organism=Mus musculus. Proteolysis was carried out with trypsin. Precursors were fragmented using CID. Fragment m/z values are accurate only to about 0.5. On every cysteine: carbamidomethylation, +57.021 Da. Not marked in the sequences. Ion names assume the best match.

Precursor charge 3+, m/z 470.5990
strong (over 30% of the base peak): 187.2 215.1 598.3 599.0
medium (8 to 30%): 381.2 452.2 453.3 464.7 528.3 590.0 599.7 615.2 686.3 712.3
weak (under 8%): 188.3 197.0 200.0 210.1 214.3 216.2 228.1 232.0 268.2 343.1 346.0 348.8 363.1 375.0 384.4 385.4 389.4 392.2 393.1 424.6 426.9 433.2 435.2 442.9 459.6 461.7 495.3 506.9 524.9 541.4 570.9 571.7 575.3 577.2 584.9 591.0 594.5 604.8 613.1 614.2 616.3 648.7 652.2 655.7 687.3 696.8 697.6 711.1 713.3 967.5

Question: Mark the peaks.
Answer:
268.2,y2
381.2,y3
528.3,y4
615.2,y5
686.3,y6
967.5,y8
541.4,y9^2
598.3,y10^2
215.1,b2
577.2,b5
590.0,y10-17^2
197.0,b2-18
187.2,a2
464.7,precursor-18^3
616.3,y5+i
687.3,y6+i

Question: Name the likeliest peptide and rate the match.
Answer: TLNNK[+6.0201]FASFIDK[+6.0201]
Confidence: 99%

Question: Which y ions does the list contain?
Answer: y2, y3, y4, y5, y6, y8, y9 and y10.